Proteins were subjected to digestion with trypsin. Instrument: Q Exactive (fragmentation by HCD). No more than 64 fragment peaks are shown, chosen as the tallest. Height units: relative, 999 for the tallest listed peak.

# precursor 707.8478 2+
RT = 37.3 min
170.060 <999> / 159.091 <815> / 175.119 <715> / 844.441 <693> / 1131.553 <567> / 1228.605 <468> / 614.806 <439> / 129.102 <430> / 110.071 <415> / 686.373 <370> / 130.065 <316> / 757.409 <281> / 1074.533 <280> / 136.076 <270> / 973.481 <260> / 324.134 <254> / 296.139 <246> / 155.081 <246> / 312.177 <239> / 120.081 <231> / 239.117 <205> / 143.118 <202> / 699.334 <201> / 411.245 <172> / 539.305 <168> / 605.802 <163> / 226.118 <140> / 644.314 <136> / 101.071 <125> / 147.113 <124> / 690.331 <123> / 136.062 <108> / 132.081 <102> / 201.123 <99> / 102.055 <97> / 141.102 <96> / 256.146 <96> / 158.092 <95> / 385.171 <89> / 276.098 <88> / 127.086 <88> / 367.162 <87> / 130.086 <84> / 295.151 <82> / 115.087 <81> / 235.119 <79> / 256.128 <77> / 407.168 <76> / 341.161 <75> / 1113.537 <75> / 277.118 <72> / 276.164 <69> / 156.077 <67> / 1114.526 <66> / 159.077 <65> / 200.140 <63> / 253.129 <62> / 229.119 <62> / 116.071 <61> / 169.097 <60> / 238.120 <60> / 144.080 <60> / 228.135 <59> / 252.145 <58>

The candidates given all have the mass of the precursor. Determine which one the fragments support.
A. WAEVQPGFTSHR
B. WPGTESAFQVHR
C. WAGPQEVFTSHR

B, peptide WPGTESAFQVHR.

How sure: 0.99
Annotated peaks: 101.07 (immonium Q); 102.06 (immonium E); 110.07 (immonium H); 120.08 (immonium F); 127.09 (internal PG-CO); 155.08 (internal PG); 158.09 (y(1)-NH3); 159.08 (internal GT); 159.09 (immonium W); 175.12 (y(1)); 200.14 (internal QV-CO); 228.14 (internal QV); 238.12 (internal PGT-H2O); 256.13 (internal PGT); 256.15 (a(2)); 295.15 (y(2)-NH3); 312.18 (y(2)); 341.16 (b(3)); 385.17 (internal PGTE); 411.25 (y(3)); 539.31 (y(4)); 605.80 (y(11)-H2O²⁺); 614.81 (y(11)²⁺); 686.37 (y(5)); 699.33 (precursor-NH3²⁺); 757.41 (y(6)); 844.44 (y(7)); 973.48 (y(8)); 1074.53 (y(9)); 1113.54 (y(10)-H2O); 1114.53 (y(10)-NH3); 1131.55 (y(10)); 1228.61 (y(11))